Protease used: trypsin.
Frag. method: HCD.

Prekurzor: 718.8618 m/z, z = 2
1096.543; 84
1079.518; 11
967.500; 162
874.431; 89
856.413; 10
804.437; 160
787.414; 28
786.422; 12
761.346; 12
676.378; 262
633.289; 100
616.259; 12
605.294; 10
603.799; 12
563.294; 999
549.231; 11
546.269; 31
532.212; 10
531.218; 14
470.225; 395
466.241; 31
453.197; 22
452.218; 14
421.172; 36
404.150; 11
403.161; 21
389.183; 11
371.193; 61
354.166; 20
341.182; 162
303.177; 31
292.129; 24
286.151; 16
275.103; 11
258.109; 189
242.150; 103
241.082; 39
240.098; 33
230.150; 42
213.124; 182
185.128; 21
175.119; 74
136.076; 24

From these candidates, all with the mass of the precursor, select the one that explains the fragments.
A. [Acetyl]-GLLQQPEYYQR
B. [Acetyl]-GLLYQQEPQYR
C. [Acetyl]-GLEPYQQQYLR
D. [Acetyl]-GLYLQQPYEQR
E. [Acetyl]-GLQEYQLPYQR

E: [Acetyl]-GLQEYQLPYQR. The counts of b and y ions that match are 4 for A, 5 for B, 2 for C, 3 for D and 14 for E.

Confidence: 0.99
Assigned peaks: {"175.119": "y1", "303.177": "y2", "466.241": "y3", "563.294": "y4", "676.378": "y5", "804.437": "y6", "967.500": "y7", "1096.543": "y8", "213.124": "b2", "341.182": "b3", "470.225": "b4", "633.289": "b5", "761.346": "b6", "874.431": "b7", "286.151": "y2-NH3", "546.269": "y4-NH3", "787.414": "y6-NH3", "1079.518": "y8-NH3", "603.799": "y9-H2O++", "452.218": "b4-H2O", "453.197": "b4-NH3", "616.259": "b5-NH3", "856.413": "b7-H2O", "185.128": "a2", "605.294": "a5", "240.098": "int(QE-H2O)", "242.150": "int(LQ)", "258.109": "int(QE)", "292.129": "int(YQ)", "371.193": "int(LQE)", "389.183": "int(PYQ)", "403.161": "int(QEY-H2O)", "421.172": "int(QEY)", "549.231": "int(QEYQ)", "136.076": "Imm-Y"}